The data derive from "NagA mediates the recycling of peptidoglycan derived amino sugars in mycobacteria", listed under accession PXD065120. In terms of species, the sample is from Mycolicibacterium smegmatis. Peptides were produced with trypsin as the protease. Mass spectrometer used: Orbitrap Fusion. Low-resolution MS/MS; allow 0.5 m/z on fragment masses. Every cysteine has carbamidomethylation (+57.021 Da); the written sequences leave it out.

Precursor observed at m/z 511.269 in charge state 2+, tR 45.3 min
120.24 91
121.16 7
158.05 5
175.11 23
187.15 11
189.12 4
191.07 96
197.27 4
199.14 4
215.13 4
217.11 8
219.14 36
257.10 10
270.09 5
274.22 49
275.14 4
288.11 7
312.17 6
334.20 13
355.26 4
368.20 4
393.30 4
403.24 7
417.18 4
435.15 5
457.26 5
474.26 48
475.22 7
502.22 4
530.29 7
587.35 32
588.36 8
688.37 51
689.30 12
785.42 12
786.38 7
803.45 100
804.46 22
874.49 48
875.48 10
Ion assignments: y1+ +R (175.11); y2+ +V (274.22); y3+ +E (403.24); y4+ +A (474.26); y5+ +L (587.35); y6+ +T (688.37); y7+ +D (803.45); y8+ +A (874.49); b2+ +FA (219.14); b3+ +D (334.20); b4+ +T (435.15); y1-NH3+ (158.05); y2-NH3+ (257.10); y4-NH3+ (457.26); y7-H2O+ (785.42); b4-H2O+ (417.18); b5-H2O+ (530.29); a2+ (191.07); prec-H2O++ (502.22); y4+ isotope (475.22); y5+ isotope (588.36); y6+ isotope (689.30); y7+ isotope (804.46); y8+ isotope (875.48)
Likeliest peptide: FADTLAEVR (secure, 99%)
Molecular formula: C45H72N12O15; Share of listed intensity explained: 78%; Backbone bonds with an ion: 8 of 8; Order not fixed by the main ion series: none